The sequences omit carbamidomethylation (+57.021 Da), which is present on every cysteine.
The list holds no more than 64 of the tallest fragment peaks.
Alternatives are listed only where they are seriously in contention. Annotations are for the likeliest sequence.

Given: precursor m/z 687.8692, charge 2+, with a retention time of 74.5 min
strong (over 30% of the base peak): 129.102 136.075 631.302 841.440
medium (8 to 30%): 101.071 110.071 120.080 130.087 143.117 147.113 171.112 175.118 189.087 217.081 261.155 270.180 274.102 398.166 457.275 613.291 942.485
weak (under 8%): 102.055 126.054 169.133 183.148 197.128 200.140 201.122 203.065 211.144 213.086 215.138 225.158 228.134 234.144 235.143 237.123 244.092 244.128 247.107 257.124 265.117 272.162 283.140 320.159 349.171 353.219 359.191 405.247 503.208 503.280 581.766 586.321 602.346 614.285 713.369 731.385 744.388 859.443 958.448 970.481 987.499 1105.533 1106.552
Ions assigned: {"y6": 631.302, "y8": 841.440, "Imm-Y": 136.075, "y1-H2O": 129.102, "y9": 942.485, "PGQD internal": 398.166, "b2": 171.112, "b3": 270.180, "y1": 147.113, "y6-H2O": 613.291, "a2": 143.117, "y1-NH3": 130.087, "Imm-Q": 101.071, "YT internal": 265.117, "PGQ internal": 283.140, "PL-CO internal": 183.148, "y7": 744.388, "y2": 234.144, "PL internal": 211.144, "YT-CO internal": 237.123, "DS internal": 203.065, "YT-H2O internal": 247.107, "GVY internal": 320.159, "y3": 349.171, "QD internal": 244.092}
Best candidate: LGVYTPLPGQDSK (firm)
PTMs: none
Formula: C62H99N15O20
Calculated monoisotopic mass: 1373.7191 Da
Matched intensity: 60%
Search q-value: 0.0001
Residues the ladder does not order: L1-G2, P8-Q10
Probably mixed in: SEGLQQEVENLK, charge 2, m/z 687.35; its peaks: b2 217.081, b3 274.102, y4 503.280, y5 602.346, y6 731.385, y7 859.443

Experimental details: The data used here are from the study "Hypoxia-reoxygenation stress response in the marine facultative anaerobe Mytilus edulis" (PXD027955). Biological source: Mytilus edulis. Conditions of this sample: material: digestive gland mitochondria; extract: phosphoprotein enrichment; treatment: hypoxia-reoxygenation (10 min anoxia, 15 min reoxygenation). Digestion enzyme: trypsin. The measurements were made on Q Exactive.